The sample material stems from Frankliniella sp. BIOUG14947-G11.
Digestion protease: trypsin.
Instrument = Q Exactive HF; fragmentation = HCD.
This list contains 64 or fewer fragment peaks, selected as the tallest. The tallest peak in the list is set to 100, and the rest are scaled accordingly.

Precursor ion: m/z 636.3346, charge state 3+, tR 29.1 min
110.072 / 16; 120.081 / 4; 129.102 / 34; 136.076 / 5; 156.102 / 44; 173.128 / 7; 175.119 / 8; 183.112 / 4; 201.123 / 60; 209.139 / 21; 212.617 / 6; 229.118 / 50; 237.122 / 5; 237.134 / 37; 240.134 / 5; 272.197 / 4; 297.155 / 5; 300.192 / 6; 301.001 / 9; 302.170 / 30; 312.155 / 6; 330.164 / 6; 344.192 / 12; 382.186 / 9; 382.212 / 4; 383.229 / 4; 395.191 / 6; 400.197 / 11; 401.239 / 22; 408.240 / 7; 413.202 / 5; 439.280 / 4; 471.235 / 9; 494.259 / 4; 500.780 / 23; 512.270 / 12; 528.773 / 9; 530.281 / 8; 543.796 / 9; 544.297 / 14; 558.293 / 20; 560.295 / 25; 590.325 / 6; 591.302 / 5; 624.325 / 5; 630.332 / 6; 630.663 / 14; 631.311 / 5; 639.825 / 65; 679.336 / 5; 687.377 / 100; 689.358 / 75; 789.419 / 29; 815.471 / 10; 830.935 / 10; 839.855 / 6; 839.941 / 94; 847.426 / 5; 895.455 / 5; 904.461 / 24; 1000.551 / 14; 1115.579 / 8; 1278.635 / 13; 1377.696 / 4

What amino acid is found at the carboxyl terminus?
R = arginine.

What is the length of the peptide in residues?
17 residues in total.

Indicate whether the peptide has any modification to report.
Yes. On the peptide: lactylation on K4.

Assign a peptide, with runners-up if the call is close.
- VETK[+72.0211]VYDGQKPGTSGLR (confidence 0.90)

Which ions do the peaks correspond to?
Imm-Y = 136.08; y1 = 175.12; a2 = 201.12; b2 = 229.12; internal K[+72.0211]V-CO = 272.20; internal K[+72.0211]V = 300.19; a3 = 302.17; b3-H2O = 312.16; b3 = 330.16; y7^2+ = 344.19; internal TK[+72.0211]V-H2O = 383.23; internal TK[+72.0211]V = 401.24; y8^2+ = 408.24; y10^2+ = 500.78; b4-H2O = 512.27; b4 = 530.28; y11^2+ = 558.29; y15^3+ = 560.30; y6 = 590.33; parent-H2O^3+ = 630.33; parent-NH3^3+ = 630.66; y12-NH3^2+ = 631.31; y12^2+ = 639.83; b12-NH3^2+ = 679.34; y7 = 687.38; y13^2+ = 689.36; y14^2+ = 789.42; y8 = 815.47; y15-H2O^2+ = 830.94; y15^2+ = 839.94; y16-H2O^2+ = 895.46; y16^2+ = 904.46; y10 = 1000.55; y11 = 1115.58; y12 = 1278.64